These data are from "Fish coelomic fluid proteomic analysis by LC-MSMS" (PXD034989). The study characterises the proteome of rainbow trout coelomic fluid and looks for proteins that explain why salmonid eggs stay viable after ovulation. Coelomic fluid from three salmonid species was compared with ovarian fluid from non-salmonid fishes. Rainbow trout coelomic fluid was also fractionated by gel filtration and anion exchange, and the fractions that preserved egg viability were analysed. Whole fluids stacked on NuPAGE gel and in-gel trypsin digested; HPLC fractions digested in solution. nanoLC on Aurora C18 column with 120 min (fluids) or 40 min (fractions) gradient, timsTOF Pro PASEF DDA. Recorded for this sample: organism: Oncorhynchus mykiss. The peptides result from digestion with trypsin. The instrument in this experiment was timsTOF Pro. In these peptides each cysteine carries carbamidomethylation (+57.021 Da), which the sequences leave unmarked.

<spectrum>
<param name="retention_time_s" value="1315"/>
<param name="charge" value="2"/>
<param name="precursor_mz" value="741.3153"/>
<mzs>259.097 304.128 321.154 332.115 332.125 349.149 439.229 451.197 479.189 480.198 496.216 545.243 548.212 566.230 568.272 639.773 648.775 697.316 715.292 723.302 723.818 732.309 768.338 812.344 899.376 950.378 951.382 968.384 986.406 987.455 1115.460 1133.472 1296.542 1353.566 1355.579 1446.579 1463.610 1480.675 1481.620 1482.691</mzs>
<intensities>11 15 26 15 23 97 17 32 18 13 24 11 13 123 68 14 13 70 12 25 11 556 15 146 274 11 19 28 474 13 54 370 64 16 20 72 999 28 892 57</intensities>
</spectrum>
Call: QGYFSSDEETYR
Certainty: 0.99
Could also be: nothing close
PTMs: none
Elemental formula: C64H88N16O25
Bond coverage: 9 of 11
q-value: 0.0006
Protein: Sushi domain-containing protein (GSONMT00033138001, A0A060YQ67)
Location: 35-46
Residues whose order the peaks leave open: T10-R12
Marked peaks: {"321.154": "a3", "332.125": "b3-NH3", "349.149": "b3", "439.229": "y3", "479.189": "b4-NH3", "496.216": "b4", "566.230": "b5-NH3", "568.272": "y4", "639.773": "y10-H2O(2+)", "648.775": "y10(2+)", "697.316": "y5", "732.309": "parent-H2O(2+)", "812.344": "y6", "899.376": "y7", "968.384": "y8-H2O", "986.406": "y8", "1115.460": "y9-H2O", "1133.472": "y9", "1296.542": "y10", "1353.566": "y11", "1481.620": "parent"}